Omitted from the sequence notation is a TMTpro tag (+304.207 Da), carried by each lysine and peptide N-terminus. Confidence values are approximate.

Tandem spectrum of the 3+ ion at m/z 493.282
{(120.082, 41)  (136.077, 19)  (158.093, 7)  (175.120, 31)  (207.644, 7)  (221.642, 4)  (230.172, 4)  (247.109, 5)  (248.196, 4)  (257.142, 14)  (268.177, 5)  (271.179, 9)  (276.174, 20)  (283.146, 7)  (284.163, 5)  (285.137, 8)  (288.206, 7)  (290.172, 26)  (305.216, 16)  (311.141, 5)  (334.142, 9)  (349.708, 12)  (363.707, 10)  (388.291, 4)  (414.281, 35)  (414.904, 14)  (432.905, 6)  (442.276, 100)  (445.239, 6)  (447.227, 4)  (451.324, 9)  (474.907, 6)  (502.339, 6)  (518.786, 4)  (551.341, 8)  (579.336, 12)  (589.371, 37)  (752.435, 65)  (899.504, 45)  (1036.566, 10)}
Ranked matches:
#1 HHFYSTILR	99%
Protein match: Inactive dipeptidyl peptidase 10 (Dpp10, Q6NXK7) | Neutral mass: 1476.824 Da | Residues whose order the peaks leave open: T6-I7
Matched peaks: 120.082 -> imm(F), 136.077 -> imm(Y), 158.093 -> y1-NH3, 175.120 -> y1, 221.642 -> b1++, 257.142 -> int(HF-CO), 271.179 -> y2-NH3, 283.146 -> int(FY-CO), 285.137 -> int(HF), 288.206 -> y2, 290.172 -> b2++, 305.216 -> whole tag, 311.141 -> int(FY), 363.707 -> b3++, 414.281 -> a1, 442.276 -> b1, 445.239 -> b4++, 502.339 -> y4, 518.786 -> y8++, 551.341 -> a2, 579.336 -> b2, 589.371 -> y5, 752.435 -> y6, 899.504 -> y7, 1036.566 -> y8

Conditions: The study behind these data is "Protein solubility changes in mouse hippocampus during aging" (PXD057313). The sample is from Mus musculus. Recorded for this sample: run type: fraction series; material: hippocampus; fraction: 12. Cleavage enzyme: trypsin. Tandem mass spectra were obtained on Orbitrap Exploris 480 by means of HCD fragmentation.